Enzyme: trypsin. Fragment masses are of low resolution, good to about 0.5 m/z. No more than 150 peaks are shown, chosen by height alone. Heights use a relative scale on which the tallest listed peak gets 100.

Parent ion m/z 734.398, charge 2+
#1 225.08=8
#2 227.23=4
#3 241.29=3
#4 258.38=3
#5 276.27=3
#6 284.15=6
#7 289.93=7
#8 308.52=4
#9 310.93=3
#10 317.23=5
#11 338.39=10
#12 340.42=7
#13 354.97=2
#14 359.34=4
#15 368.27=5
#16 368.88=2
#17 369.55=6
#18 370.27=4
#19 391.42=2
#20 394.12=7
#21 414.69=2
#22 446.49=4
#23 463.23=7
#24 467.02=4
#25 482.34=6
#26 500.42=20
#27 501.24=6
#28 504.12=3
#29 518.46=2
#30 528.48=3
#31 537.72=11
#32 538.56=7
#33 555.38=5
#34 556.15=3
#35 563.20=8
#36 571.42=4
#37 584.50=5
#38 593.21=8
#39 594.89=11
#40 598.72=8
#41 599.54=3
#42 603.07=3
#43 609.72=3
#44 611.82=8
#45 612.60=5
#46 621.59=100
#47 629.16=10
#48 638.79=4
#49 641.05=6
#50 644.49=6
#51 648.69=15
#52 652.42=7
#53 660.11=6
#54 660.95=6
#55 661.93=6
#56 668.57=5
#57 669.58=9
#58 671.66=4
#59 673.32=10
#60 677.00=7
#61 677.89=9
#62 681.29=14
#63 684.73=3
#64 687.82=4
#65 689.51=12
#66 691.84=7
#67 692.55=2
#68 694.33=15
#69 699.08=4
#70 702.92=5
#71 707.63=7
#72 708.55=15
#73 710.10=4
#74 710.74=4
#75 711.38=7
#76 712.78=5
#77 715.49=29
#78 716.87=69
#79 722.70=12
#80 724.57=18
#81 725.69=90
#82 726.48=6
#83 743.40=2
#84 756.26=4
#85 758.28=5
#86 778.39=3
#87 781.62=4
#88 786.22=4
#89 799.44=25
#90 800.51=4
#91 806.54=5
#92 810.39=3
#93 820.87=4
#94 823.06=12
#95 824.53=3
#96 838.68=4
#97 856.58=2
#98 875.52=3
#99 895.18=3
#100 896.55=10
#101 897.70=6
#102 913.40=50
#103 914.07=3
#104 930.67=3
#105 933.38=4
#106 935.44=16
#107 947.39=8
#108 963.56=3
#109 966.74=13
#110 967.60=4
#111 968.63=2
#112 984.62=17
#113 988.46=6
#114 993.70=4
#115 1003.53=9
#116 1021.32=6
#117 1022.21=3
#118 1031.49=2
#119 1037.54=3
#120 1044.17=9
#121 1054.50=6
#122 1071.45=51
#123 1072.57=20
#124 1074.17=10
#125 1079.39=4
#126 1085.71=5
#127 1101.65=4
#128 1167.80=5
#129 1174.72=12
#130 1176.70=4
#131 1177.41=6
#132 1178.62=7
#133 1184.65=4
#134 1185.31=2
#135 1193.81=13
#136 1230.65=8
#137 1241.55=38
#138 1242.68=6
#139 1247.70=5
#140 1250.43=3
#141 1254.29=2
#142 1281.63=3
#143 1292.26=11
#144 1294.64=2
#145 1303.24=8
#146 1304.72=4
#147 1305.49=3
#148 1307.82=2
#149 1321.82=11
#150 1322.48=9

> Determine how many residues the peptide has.
14 residues in total.

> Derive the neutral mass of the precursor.
1466.781 Da, which is the difference m/z − 1.00728 multiplied by 2.

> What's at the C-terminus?
Lysine (K).

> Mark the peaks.
276.27 -> y2 +EK | 500.42 -> y4 +SH | 629.16 -> y5 +E | 799.44 -> y7 +GL | 913.40 -> y8 +N | 984.62 -> y9 +A | 1071.45 -> y10 +S | 1184.65 -> y11 +L | 1241.55 -> y12 +G | 621.59 -> y12^2+ | 677.89 -> y13^2+ +I | 227.23 -> b2 +LI | 284.15 -> b3 +G | 555.38 -> b6 +LSA | 669.58 -> b7 +N | 1321.82 -> b13 | 896.55 -> y8-NH3 | 708.55 -> b8-H2O | 1174.72 -> b12-H2O | 1304.72 -> b13-NH3 | 725.69 -> precursor-H2O^2+ | 501.24 -> y4 13C | 800.51 -> y7 13C | 897.70 -> y8-NH3 13C | 1072.57 -> y10 13C | 1242.68 -> y12 13C

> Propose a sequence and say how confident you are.
LIGLSANGLESHEK - 99%

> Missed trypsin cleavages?
The peptide contains none.